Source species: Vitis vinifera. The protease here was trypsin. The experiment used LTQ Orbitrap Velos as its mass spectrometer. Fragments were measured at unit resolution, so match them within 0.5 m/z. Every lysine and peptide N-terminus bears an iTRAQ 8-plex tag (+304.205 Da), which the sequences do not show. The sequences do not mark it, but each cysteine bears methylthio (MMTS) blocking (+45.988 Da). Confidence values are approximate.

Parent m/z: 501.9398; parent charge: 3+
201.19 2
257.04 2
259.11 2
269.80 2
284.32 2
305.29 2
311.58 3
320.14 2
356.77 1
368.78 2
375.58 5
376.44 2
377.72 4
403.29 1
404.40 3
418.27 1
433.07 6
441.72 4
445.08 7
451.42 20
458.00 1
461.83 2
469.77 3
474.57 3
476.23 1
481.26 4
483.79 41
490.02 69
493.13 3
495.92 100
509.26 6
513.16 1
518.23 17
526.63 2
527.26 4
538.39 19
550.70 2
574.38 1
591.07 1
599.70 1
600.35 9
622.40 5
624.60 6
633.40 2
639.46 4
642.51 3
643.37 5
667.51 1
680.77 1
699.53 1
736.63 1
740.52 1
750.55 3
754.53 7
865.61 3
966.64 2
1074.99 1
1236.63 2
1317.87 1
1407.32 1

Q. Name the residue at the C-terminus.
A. K, lysine.

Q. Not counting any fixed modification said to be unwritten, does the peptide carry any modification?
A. No modification to report.

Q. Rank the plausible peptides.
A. WMQDTSK
Chance of being right: 98%

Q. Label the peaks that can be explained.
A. 377.72 -> y4++; 441.72 -> y5++; 451.42 -> y1+; 483.79 -> b5++; 495.92 -> precursor-H2O+++; 518.23 -> b6-H2O++; 527.26 -> b6++; 538.39 -> y2+; 622.40 -> b2+; 639.46 -> y3+; 750.55 -> b3+; 754.53 -> y4+

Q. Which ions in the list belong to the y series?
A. y1, y2, y3, y4 and y5.

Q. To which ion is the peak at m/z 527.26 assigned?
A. The ion observed at m/z 527.26 is b6++. It represents the first 6 residues (WMQDTS), charge 2+.

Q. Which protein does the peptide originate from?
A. Zinc finger CHCC-type domain-containing protein (VitviT2T_024134, A0ABY9DH93), residues 36 to 42.

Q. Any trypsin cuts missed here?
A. Missed cleavages: none.